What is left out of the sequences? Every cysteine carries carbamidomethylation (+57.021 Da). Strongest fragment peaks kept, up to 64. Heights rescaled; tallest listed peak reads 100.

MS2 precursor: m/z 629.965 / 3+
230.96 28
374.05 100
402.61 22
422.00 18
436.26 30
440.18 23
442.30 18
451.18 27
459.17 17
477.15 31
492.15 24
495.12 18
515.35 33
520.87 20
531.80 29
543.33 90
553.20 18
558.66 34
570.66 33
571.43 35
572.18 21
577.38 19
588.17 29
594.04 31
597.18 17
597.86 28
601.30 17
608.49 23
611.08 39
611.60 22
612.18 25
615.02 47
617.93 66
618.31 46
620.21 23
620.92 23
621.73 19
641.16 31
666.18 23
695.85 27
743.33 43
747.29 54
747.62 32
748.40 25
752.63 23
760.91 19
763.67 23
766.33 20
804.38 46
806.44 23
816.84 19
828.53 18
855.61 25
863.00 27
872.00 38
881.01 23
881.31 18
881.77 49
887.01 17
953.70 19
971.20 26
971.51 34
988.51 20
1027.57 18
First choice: EYYVM(ox)TPALGPPNEYK (prob. 90%)
Mods: oxidation on M5; Monoisotopic mass: 1886.8761 Da; Matched intensity: 18%; Source protein: PRIT domain-containing protein (A0AAU7BBB6); Precursor neutral mass: 1886.873 Da; Order taken from the database: E1-M5, T6-P7, N13-K16
What each peak is: 459.17: y(8)^2+, 495.12: y(9)^2+, 553.20: y(4), 571.43: b(10)^2+, 594.04: y(11)^2+, 611.08: b(11)-H2O^2+, 620.21: b(11)^2+, 747.29: y(6), 804.38: y(7), 971.51: b(8), 988.51: y(9)

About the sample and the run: Derived from Dyscophus guineti. Sample details: time: adult. The protease used was trypsin. Instrument = Q Exactive. Fragment masses are of low resolution, good to about 0.5 m/z.